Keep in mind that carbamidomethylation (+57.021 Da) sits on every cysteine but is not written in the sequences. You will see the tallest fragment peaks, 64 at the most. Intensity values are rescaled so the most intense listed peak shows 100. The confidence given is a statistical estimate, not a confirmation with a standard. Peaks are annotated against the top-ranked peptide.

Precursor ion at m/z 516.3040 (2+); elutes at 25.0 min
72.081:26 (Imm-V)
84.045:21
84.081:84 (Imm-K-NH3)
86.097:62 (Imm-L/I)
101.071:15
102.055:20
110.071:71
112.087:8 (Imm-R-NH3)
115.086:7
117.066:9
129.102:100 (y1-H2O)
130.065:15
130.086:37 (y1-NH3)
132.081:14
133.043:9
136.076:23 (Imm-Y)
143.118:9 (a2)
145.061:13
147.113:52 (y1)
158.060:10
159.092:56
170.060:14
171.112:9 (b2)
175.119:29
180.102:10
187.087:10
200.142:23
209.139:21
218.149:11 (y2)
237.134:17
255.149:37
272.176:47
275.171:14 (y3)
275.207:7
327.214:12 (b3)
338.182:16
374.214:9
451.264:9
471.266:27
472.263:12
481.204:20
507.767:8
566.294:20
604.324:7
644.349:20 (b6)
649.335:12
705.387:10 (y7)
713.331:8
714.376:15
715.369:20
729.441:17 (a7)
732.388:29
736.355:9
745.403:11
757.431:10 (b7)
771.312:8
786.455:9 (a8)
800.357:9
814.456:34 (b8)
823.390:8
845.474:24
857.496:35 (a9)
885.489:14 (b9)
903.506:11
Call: VARPYGLGAK
Est. probability: 99%
PTMs: none
Calculated monoisotopic mass: 1030.5924 Da
Neutral mass: 1030.593 Da

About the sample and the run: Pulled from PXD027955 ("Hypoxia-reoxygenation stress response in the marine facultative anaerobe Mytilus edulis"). Sample origin: Mytilus edulis. Conditions of this sample: material: digestive gland mitochondria; extract: phosphoprotein enrichment; treatment: normoxic control. enzyme=trypsin. Data were collected on Q Exactive.